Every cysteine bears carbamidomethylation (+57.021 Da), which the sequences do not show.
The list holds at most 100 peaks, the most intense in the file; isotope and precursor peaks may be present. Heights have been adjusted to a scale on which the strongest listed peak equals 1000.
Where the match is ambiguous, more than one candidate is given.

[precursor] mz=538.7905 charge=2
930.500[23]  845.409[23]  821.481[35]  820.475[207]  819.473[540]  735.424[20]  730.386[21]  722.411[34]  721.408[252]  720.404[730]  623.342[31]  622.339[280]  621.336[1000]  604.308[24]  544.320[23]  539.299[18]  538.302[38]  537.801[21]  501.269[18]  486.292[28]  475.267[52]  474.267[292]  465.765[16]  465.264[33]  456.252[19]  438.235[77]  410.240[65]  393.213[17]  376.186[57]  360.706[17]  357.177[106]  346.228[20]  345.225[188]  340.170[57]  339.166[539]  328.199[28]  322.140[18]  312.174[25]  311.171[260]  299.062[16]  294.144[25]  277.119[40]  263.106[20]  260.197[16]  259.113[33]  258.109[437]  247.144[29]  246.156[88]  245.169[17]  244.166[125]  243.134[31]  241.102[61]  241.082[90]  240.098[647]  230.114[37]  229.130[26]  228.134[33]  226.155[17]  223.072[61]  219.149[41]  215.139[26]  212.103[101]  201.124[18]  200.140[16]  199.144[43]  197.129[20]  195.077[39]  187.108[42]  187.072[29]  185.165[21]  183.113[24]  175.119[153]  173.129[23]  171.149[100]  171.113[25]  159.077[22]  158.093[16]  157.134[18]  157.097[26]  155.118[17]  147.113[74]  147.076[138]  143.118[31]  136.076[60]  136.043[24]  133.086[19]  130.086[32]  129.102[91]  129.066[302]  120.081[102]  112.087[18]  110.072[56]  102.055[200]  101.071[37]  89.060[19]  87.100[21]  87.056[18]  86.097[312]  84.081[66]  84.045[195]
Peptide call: EQVVFEVAR [confident, 99%]
Mass error: +0.2 ppm | Bonds covered: 7 of 8 | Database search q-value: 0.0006 | Protein's organism: Cupriavidus necator | Observed mass: 1075.566 Da | Termini: one end was not made by the enzyme | Residues the ladder does not order: E1-Q2
Fragment assignments: 84.05 = immonium E-H2O, 101.07 = immonium Q, 102.06 = a1, 112.09 = immonium R-NH3, 120.08 = immonium F, 143.12 = int VA-CO, 158.09 = y1-NH3, 171.11 = int VA, 171.15 = int VV-CO, 175.12 = y1, 199.14 = int VV, 200.14 = int QV-CO, 219.15 = int VF-CO, 228.13 = int QV, 229.13 = y2-NH3, 230.11 = a2, 240.10 = b2-H2O, 241.08 = b2-NH3, 241.10 = b2-H2O M+1, 246.16 = y2, 247.14 = int VF, 258.11 = b2, 259.11 = b2 M+1, 277.12 = int FE, 311.17 = y5^2, 328.20 = y3-NH3, 339.17 = b3-H2O, 340.17 = b3-H2O M+1, 345.23 = y3, 346.23 = y3 M+1, 357.18 = b3, 360.71 = y6^2, 376.19 = int VFE, 410.24 = y7^2, 438.24 = b4-H2O, 465.26 = y8-H2O^2, 465.77 = y8-H2O^2 M+1, 474.27 = y4, 475.27 = y4 M+1, 604.31 = y5-NH3, 621.34 = y5, 622.34 = y5 M+1, 623.34 = y5 M+2, 720.40 = y6, 721.41 = y6 M+1, 722.41 = y6 M+2, 819.47 = y7, 820.48 = y7 M+1, 821.48 = y7 M+2, 930.50 = y8-NH3

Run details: Sample origin: Cupriavidus necator H16. The sample: strain: H16 (DSM 428); genome: GCA_000009285.2; material: whole cells; setting: chemostat steady state; medium: minimal medium, ammonium limitation (fructose carbon source); dilution rate: 0.25 per hour. The peptides come from proteins digested with trypsin. Instrument and fragmentation method: Q Exactive HF, HCD.